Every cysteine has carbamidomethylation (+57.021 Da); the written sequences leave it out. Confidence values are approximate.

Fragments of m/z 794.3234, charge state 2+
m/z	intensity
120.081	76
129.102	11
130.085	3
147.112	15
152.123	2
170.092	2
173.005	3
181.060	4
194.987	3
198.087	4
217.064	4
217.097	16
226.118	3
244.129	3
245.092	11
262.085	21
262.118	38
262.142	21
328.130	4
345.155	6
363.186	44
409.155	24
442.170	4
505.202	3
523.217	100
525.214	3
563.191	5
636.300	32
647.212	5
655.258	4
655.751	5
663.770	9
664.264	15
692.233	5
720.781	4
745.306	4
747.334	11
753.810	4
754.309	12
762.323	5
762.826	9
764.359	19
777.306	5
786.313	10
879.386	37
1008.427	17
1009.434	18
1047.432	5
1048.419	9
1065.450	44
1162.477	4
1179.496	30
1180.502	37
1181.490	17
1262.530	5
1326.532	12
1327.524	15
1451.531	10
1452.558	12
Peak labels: y1 +K 147.112 | y2 +D 262.142 | y3 +T 363.186 | y4 +C 523.217 | y5 +I 636.300 | y6 +Q 764.359 | y7 +D 879.386 | y8 +E 1008.427 | y10 +NG 1179.496 | y11++ +M[+15.9949] 663.770 | y12++ +N 720.781 | b2 +FN 262.118 | b3 +M[+15.9949] 409.155 | y1-H2O 129.102 | y1-NH3 130.085 | y2-H2O 244.129 | y4-H2O 505.202 | y6-NH3 747.334 | y11-CH4SO 1262.530 | y11-NH3++ 655.258 | b2-NH3 245.092 | b3-CH4SO 345.155 | b5-NH3 563.191 | b6-NH3 692.233 | parent-CH4SO++ 762.323 | internal NM[+15.9949] 262.085 | imm. F 120.081 | y8 iso1 1009.434 | y10 iso1 1180.502
Top candidate: FNM[+15.9949]NGEDQICTDK [0.99]
Molecular formula: C63H98N18O26S2
Precursor mass error: -1.2 ppm
Intensity explained: 71%
Bonds covered: 11 of 12
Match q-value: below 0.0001
Measured neutral mass: 1586.632 Da

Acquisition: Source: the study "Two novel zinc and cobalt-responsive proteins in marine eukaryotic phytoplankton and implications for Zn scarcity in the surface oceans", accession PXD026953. Sample details: organism: Thalassiosira pseudonana; strain: CCMP1335; material: whole cells; treatment: zinc added (no cobalt); time: log phase; medium: EDTA-buffered trace metal seawater medium. Proteins were proteolysed with trypsin. The experiment used Q Exactive as its mass spectrometer.